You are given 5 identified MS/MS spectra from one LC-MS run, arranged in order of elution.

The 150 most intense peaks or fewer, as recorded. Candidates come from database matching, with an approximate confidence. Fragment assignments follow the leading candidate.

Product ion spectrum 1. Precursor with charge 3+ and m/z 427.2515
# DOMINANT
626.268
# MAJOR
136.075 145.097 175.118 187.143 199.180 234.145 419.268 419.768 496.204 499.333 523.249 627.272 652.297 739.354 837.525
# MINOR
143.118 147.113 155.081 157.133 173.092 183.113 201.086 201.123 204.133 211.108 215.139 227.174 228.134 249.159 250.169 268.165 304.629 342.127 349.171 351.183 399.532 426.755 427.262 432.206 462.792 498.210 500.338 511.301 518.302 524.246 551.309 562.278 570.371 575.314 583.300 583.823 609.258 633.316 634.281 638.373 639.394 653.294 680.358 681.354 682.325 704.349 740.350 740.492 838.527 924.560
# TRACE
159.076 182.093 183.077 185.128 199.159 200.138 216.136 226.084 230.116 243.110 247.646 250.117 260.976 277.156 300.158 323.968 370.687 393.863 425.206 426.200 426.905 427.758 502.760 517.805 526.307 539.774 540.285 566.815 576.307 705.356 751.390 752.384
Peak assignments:
- y1, 175.118
- y4, 499.333
- y4++, 250.169
- y5, 570.371
- y8, 837.525
- y8++, 419.268
- y9, 924.560
- y9++, 462.792
- b2, 228.134
- b5, 540.285
- y10-H2O++, 517.805
- y10-NH3++, 518.302
- y11-NH3++, 575.314
- b2-NH3, 211.108
- b4-H2O, 425.206
- b5-NH3, 523.249
- a2, 200.138
- internal PGL, 268.165
- y8++ 13C, 419.768
- y4 13C, 500.338
- y8 13C, 838.527
What it could be:
  LNQSPGLAPVKR - 0.99
Mods: none; Calculated monoisotopic mass: 1278.7408 Da; Error: -6.4 ppm; Bonds covered: 7 of 11; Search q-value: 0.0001; Neutral mass: 1278.733 Da

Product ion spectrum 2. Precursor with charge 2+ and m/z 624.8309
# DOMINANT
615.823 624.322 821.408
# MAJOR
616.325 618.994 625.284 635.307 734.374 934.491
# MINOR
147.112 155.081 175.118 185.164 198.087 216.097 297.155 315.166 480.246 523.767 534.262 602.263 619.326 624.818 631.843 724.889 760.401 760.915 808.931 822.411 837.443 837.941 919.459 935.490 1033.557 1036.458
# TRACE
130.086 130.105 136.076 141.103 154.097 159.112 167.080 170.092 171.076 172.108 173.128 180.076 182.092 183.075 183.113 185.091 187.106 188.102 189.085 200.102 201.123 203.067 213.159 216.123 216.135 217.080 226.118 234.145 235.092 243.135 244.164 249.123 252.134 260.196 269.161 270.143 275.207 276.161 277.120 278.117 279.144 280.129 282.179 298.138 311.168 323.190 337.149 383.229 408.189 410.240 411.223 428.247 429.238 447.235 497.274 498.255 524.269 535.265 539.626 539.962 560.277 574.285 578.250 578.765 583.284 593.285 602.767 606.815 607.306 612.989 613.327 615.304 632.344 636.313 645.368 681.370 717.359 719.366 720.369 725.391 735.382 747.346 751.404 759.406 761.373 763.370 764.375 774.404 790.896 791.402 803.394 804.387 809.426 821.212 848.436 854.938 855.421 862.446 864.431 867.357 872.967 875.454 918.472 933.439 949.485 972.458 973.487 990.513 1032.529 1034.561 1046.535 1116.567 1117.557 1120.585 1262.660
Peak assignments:
- y1, 175.118
- y4, 447.235
- y5, 534.262
- y6, 635.307
- y7, 734.374
- y8, 821.408
- y9, 934.491
- y10, 1033.557
- y11, 1120.585
- b2, 216.097
- b3, 315.166
- b4, 428.247
- y7-NH3, 717.359
- y8-H2O, 803.394
- y8-NH3, 804.387
- b2-H2O, 198.087
- b3-H2O, 297.155
- b3-NH3, 298.138
- b4-H2O, 410.240
- b4-NH3, 411.223
- b5-H2O, 497.274
- b5-NH3, 498.255
- a2, 188.102
- precursor-H2O++, 615.823
- internal SV-CO, 159.112
- internal TS-H2O, 171.076
- internal LS-CO, 173.128
- internal LS-H2O, 183.113
- internal VL-CO, 185.164
- internal SV, 187.106
- internal TS, 189.085
- internal LS, 201.123
- internal VL, 213.159
- y5 13C, 535.265
- precursor-H2O++ 13C, 616.325
- y6 13C, 636.313
- y7 13C, 735.382
- y8 13C, 822.411
- y9 13C, 935.490
- y10 13C, 1034.561
What it could be:
  QSVLSVTSSGQR - 0.99
Mods: none; Calculated monoisotopic mass: 1247.6470 Da; Error: +0.2 ppm; Bonds covered: 9 of 11; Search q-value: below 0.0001; Neutral mass: 1247.647 Da

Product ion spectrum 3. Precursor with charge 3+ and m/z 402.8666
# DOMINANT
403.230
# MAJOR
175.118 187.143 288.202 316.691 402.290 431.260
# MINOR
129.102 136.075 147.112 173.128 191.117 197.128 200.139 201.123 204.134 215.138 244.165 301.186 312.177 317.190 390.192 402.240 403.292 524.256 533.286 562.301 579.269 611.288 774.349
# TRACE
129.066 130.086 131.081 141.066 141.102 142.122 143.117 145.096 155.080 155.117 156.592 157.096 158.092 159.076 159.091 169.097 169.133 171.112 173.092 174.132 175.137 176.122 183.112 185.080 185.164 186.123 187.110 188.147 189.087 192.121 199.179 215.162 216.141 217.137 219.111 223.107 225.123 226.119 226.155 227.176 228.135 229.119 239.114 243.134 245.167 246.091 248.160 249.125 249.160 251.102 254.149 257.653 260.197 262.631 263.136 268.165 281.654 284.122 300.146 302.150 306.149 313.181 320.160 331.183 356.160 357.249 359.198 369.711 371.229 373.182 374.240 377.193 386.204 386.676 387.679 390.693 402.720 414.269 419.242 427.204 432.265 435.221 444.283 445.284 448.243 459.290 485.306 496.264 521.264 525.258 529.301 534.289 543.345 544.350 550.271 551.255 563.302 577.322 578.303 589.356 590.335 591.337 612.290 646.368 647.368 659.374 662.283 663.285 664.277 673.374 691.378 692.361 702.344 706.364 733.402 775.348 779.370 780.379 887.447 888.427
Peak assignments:
- y1, 175.118
- y2, 312.177
- y2++, 156.592
- y3, 427.204
- y4, 524.256
- y4++, 262.631
- y5, 611.288
- y5++, 306.149
- y6, 774.349
- y6++, 387.679
- b2, 219.111
- b3, 320.160
- y1-NH3, 158.092
- b3-H2O, 302.150
- a2, 191.117
- imm Y, 136.075
- y1 13C, 176.122
- a2 13C, 192.121
- y4++ 13C, 263.136
- y2 13C, 313.181
- y4 13C, 525.258
- y5 13C, 612.290
- y6 13C, 775.348
What it could be:
  FATLYSPDHR - 0.99
Mods: none; Calculated monoisotopic mass: 1205.5829 Da; Error: -4.1 ppm; Bonds covered: 8 of 9; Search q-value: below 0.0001; Neutral mass: 1205.578 Da
Likely also present: M(ox)KGDVDVSLPK/3 at m/z 402.21, with y1 147.112, y2 244.165, y3 357.249, y4 444.283, y5 543.345, b6 662.283

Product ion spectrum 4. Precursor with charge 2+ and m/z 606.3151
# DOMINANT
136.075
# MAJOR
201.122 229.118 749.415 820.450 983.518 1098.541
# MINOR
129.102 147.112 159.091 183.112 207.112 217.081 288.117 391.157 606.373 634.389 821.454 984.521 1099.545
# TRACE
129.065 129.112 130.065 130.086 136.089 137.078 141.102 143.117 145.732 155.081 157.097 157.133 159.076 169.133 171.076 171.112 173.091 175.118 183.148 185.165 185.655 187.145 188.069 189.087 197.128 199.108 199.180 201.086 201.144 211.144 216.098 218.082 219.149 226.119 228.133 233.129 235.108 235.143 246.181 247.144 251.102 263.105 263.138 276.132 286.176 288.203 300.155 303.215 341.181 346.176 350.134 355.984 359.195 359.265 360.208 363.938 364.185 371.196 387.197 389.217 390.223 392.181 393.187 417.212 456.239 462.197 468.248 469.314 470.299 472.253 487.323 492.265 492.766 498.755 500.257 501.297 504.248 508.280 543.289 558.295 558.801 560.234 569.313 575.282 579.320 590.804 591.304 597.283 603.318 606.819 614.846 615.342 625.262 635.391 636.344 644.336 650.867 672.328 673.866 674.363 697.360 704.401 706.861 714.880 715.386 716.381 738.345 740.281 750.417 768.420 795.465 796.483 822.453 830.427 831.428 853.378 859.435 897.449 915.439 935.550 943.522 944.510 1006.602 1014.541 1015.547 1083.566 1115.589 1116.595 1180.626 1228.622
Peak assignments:
- y1, 147.112
- y2, 246.181
- y3, 359.265
- y4, 487.323
- y5, 634.389
- y6, 749.415
- y7, 820.450
- y8, 983.518
- y8++, 492.265
- y9, 1098.541
- b2, 229.118
- b3, 392.181
- b7, 853.378
- y1-H2O, 129.102
- y1-NH3, 130.086
- y4-H2O, 469.314
- y4-NH3, 470.299
- b5-H2O, 560.234
- a2, 201.122
- a3, 364.185
- internal YA-CO, 207.112
- internal YA, 235.108
- internal FQ, 276.132
- internal DYA, 350.134
- internal FQI, 389.217
- internal ADFQ, 462.197
- internal DFQI, 504.248
- imm Y, 136.075
- imm Y 13C, 137.078
- b3 13C, 393.187
- y8++ 13C, 492.766
- y5 13C, 635.391
- y6 13C, 750.417
- y7 13C, 821.454
- y7 13C2, 822.453
- y8 13C, 984.521
- y9 13C, 1099.545
What it could be:
  LDYADFQIVK - 0.99
Mods: none; Calculated monoisotopic mass: 1210.6234 Da; Error: -6.4 ppm; Bonds covered: 9 of 9; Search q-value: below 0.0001; Neutral mass: 1210.616 Da
Likely also present: TDAVEALTALNHYQIR/3 at m/z 605.65, with y1 175.118, b2 217.081, b3 288.117, y2 288.203, y4 579.320, y5 716.381, y6 830.427, y8 1014.541, y9 1115.589

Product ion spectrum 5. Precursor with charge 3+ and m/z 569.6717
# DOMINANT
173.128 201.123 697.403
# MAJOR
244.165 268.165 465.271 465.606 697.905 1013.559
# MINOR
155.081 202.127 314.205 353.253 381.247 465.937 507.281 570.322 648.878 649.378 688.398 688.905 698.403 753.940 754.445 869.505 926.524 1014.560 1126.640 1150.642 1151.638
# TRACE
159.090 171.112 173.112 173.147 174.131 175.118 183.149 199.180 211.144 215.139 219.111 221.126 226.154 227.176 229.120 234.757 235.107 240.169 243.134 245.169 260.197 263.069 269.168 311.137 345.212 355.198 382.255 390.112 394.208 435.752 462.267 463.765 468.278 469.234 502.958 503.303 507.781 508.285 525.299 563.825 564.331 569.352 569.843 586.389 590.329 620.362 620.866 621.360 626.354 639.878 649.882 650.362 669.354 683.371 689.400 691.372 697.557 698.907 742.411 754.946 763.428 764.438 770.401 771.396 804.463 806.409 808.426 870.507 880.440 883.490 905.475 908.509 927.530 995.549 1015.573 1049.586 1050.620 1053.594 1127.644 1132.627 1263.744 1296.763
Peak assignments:
- y2, 244.165
- y3, 345.212
- y3++, 173.112
- y5, 586.389
- y8, 869.505
- y9, 926.524
- y9++, 463.765
- y10, 1013.559
- y10++, 507.281
- y11, 1126.640
- y11++, 563.825
- y12++, 620.362
- y13, 1296.763
- y13++, 648.878
- y14++, 697.403
- y14+++, 465.271
- y15++, 753.940
- b2, 201.123
- b3, 314.205
- b5, 468.278
- y2-H2O, 226.154
- y7-H2O, 754.445
- y9-H2O, 908.509
- y10-H2O, 995.549
- y13-H2O++, 639.878
- y14-H2O++, 688.398
- a2, 173.128
- internal PG, 155.081
- internal GL, 171.112
- internal LP-CO, 183.149
- internal LL-CO, 199.180
- internal LP, 211.144
- internal LT, 215.139
- internal LL, 227.176
- internal LPG, 268.165
- internal LSGP, 355.198
- internal LLPG, 381.247
- internal PADKL, 525.299
- a2 13C, 174.131
- b2 13C, 202.127
- y2 13C, 245.169
- internal LPG 13C, 269.168
- y14+++ 13C, 465.606
- y14+++ 13C2, 465.937
- y10++ 13C, 507.781
- y10++ 13C2, 508.285
- y11++ 13C, 564.331
- y12++ 13C, 620.866
- y13++ 13C, 649.378
- y13++ 13C2, 649.882
- y14-H2O++ 13C, 688.905
- y14++ 13C, 697.905
- y14++ 13C2, 698.403
- y14++ 13C3, 698.907
- y8 13C, 870.507
- y9 13C, 927.530
- y10 13C, 1014.560
- y11 13C, 1127.644
What it could be:
  SLLPGLLSGPADKLTPK - 0.99
Mods: none; Calculated monoisotopic mass: 1705.9978 Da; Error: -2.7 ppm; Bonds covered: 11 of 16; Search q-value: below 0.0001; Neutral mass: 1705.993 Da

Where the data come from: This sample is of Cricetulus griseus origin. Sample details: strain: CHO-K1 (monoclonal antibody producing); material: cells; medium: SFM-II; treatment: temperature shift to 31 °C. Proteolytic enzyme: trypsin. Acquired on Orbitrap Eclipse with HCD.